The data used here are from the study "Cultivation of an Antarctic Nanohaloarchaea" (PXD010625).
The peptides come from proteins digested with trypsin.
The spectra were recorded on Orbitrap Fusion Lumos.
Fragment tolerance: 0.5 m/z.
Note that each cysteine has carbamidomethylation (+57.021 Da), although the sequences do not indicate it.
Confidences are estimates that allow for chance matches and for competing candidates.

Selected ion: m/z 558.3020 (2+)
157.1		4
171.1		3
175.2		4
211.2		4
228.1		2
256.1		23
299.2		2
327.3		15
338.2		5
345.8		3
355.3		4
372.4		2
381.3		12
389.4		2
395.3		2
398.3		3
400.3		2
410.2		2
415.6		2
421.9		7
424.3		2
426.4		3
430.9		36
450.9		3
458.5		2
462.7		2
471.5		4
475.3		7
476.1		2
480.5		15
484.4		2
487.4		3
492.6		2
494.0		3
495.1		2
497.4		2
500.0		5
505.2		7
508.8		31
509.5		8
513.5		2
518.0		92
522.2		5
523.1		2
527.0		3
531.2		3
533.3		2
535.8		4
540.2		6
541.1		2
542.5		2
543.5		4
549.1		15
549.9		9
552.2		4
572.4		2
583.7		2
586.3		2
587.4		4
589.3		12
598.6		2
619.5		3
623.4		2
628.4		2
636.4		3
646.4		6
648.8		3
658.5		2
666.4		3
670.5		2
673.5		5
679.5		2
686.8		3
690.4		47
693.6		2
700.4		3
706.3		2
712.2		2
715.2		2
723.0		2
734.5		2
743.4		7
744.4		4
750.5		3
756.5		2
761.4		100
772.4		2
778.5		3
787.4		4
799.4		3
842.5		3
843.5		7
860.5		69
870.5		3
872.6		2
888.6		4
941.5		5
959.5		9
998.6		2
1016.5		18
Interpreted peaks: y1 +R at 175.2 | y2 +Y at 338.2 | y3 +H at 475.3 | y4 +N at 589.3 | y5 +T at 690.4 | y6 +A at 761.4 | y6^2 at 381.3 | y7 +V at 860.5 | y7^2 at 430.9 | y8 +V at 959.5 | y8^2 at 480.5 | y9 +G at 1016.5 | y9^2 at 508.8 | b3 +VGV at 256.1 | b4 +V at 355.3 | b5 +A at 426.4 | b8 +TNH at 778.5 | y6-H2O at 743.4 | y7-H2O at 842.5 | b7-H2O at 623.4 | a4 at 327.3 | a5 at 398.3 | prec-H2O^2 at 549.1 | y3 M+1 at 476.1
Match: VGVVATNHYR
Confidence: 99%
Mods: none; Calculated mass: 1114.5883 Da; Precursor error: +1.0 ppm; Bond coverage: 9 of 9; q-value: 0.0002; Observed mass: 1114.589 Da; Residues whose order the peaks leave open: none